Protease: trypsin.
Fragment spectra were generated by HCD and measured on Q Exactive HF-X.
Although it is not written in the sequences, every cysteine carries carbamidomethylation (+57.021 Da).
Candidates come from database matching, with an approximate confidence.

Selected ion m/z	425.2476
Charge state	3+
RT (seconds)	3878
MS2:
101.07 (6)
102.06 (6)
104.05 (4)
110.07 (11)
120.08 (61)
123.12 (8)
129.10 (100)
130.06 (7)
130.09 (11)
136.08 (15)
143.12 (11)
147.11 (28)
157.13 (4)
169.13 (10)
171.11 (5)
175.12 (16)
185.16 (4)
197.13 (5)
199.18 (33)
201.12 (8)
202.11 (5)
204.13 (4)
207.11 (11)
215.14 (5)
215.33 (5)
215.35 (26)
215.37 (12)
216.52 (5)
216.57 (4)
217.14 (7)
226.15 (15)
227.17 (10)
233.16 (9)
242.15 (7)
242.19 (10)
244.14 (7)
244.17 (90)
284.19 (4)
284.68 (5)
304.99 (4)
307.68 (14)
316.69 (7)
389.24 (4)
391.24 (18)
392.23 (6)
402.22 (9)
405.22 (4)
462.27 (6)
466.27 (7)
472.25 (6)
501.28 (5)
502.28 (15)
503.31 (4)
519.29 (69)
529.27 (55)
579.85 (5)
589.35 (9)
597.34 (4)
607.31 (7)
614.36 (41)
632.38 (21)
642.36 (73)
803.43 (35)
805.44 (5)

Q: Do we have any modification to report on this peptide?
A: No reportable modification.

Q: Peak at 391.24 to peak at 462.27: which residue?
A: The interval measures 71.03 and matches alanine (A), residue mass 71.04.

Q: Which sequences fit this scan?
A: SRVEGLLGAFPK
Match confidence: 99%

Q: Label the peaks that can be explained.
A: 102.06 imm E, 120.08 imm F, 129.10 y1-H2O, 130.09 y1-NH3, 143.12 int. GL-CO, 147.11 y1, 171.11 int. GL, 199.18 int. LL-CO, 226.15 y2-H2O, 227.17 int. LL, 242.15 int. LGA, 244.14 b2, 244.17 y2, 316.69 y6 2+, 391.24 y3, 462.27 y4, 466.27 y9 2+, 472.25 b4, 501.28 a5, 519.29 y5, 529.27 b5, 614.36 a6, 632.38 y6, 642.36 b6